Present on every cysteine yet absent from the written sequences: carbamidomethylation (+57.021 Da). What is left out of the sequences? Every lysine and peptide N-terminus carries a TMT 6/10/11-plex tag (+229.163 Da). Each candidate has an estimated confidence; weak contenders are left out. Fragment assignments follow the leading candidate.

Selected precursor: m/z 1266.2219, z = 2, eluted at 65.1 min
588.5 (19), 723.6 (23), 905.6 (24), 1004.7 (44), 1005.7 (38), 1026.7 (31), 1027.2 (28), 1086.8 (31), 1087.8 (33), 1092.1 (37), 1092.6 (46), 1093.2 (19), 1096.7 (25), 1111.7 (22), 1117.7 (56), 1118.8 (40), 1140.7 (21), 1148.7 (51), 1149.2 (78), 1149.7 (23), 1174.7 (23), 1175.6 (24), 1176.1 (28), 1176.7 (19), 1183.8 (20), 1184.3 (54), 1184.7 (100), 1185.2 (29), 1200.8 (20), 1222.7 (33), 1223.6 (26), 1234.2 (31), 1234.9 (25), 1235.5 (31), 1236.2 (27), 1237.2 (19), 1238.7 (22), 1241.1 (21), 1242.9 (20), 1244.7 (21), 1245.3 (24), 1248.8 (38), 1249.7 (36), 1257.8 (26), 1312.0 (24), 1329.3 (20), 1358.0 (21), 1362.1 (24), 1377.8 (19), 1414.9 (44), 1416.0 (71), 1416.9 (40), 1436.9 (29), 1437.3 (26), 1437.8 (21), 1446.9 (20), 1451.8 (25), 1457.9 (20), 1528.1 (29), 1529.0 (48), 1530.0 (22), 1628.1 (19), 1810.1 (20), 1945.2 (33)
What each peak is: 588.5 = b4 | 723.6 = y4 | 905.6 = b7 | 1004.7 = b8 | 1086.8 = y7 | 1117.7 = b9 | 1118.8 = b9 isotope | 1174.7 = b10 | 1358.0 = y10 | 1414.9 = y11 | 1528.1 = y12 | 1628.1 = b15-H2O
Suggested sequence: TGVTGPYVLGTGLSLYFLSK (confidence 0.90)
Modifications: only the fixed ones
Calculated monoisotopic mass: 2530.4453 Da
Error: -6.3 ppm
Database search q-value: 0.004
Species: Mus musculus

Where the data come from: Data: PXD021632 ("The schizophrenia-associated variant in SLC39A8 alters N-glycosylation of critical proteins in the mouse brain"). The sample was taken from Mus musculus. The proteins had been digested by trypsin. Fragmentation was carried out by CID, with Orbitrap Fusion Lumos as the instrument. Low-resolution MS/MS; allow 0.5 m/z on fragment masses.